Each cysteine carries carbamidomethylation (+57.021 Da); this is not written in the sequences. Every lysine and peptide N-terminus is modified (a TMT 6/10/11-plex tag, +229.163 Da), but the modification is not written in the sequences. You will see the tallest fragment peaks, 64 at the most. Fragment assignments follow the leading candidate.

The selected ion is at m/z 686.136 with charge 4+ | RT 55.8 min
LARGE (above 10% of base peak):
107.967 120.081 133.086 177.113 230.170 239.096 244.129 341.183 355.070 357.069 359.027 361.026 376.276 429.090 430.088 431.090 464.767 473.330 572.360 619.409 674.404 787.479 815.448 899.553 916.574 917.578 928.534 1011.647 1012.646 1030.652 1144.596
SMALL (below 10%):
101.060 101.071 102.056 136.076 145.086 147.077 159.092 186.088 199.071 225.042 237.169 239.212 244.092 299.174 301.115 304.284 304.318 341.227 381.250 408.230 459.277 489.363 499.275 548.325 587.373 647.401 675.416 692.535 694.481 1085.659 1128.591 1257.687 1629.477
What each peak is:
376.28	y1
473.33	y2
237.17	y2^2
587.37	y3
674.40	y4
787.48	y5
1085.66	y8
459.28	b2
572.36	b3
815.45	b5
928.53	b6
1144.60	b8
1257.69	b9
299.17	int IGQ
301.12	int GQD
101.07	Q immonium
102.06	E immonium
230.17	cleaved tag
Leading candidate: QTLDQLSEIGQDVGQLLSNPK
P(correct): 0.99
Alternative assignments: none close
Mods: only the fixed ones
Formula: C113[13C]8H203N29[15N]2O40
Theoretical neutral mass: 2740.5013 Da
Intensity explained: 34%
Cleavages seen: 12 of 20
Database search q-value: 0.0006
Protein match: Utrophin (Utrn, G3V7L1)
Residues: 585-605
Species: Rattus norvegicus
Residues the ladder does not order: Q1-T2, D4-Q5, S7-E8, G10-V13, G14-L16

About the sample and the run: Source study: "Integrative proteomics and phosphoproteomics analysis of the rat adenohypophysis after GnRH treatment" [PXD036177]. Organism: Rattus norvegicus. Recorded for this sample: material: adenohypophysis; multiplexed conditions: negative control and GnRH (gonadorelin) treated. Peptides were generated by digestion with trypsin. MS2 spectra: HCD, acquired on Q Exactive HF.